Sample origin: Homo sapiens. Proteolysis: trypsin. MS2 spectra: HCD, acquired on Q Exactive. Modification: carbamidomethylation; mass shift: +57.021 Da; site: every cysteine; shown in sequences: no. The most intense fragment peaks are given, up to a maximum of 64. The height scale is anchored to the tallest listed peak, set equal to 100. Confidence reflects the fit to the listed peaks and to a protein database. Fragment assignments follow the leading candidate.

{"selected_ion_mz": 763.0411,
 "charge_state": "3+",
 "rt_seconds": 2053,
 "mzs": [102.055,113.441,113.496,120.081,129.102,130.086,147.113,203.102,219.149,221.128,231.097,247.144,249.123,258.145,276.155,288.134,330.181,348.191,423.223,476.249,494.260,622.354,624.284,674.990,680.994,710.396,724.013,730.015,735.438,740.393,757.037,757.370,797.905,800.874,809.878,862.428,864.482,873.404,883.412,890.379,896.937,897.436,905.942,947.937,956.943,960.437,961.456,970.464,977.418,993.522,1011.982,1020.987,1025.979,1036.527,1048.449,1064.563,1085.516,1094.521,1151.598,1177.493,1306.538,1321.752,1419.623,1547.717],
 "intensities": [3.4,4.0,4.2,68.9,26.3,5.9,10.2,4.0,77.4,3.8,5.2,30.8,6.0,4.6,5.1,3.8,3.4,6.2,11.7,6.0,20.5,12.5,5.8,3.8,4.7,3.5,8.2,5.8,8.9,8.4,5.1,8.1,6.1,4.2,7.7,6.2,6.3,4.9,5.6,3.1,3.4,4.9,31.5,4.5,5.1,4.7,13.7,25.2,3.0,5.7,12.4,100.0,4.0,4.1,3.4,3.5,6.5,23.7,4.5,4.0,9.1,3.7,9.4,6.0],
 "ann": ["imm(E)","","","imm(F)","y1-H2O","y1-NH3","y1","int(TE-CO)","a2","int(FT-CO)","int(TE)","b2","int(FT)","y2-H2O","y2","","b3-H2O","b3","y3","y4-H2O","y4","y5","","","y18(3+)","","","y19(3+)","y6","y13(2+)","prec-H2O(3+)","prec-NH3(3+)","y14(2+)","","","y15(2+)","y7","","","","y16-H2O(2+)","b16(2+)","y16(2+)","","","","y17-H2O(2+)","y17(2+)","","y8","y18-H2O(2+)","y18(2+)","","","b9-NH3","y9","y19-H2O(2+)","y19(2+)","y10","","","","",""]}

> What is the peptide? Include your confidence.
VFTESEDRTASAEEIKAFEK [0.99]